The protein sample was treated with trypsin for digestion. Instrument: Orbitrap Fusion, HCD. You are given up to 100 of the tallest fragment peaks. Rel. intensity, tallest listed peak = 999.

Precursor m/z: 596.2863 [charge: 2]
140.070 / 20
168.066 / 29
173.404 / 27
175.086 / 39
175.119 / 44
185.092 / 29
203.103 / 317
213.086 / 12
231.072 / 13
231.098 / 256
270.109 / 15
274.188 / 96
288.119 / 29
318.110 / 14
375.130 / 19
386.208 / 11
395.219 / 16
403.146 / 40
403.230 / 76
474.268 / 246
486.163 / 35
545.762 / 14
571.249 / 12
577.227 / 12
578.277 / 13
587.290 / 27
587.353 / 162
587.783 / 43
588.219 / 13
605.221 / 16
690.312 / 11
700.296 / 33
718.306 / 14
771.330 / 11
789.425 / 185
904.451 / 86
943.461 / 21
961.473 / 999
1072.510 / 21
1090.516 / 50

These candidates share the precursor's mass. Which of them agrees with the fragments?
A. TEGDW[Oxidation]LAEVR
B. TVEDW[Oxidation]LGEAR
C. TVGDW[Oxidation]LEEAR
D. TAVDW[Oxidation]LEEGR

Option A: TEGDW[Oxidation]LAEVR. b and y ions matched to peaks: 16 for A, 3 for B, 3 for C and 3 for D.

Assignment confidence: 90%
Peak labels:
y1	175.119
y2	274.188
y3	403.230
y4	474.268
y5	587.353
y6	789.425
y6^2+	395.219
y7	904.451
y8	961.473
y9	1090.516
y9^2+	545.762
b2	231.098
b3	288.119
b4	403.146
b5	605.221
b6	718.306
y3-17	386.208
y8-18	943.461
y9-18	1072.510
b2-18	213.086
b3-18	270.109
b6-18	700.296
b7-18	771.330
a2	203.103
a5	577.227
a6	690.312
int(DW[Oxidation])	318.110
int(GDW[Oxidation])	375.130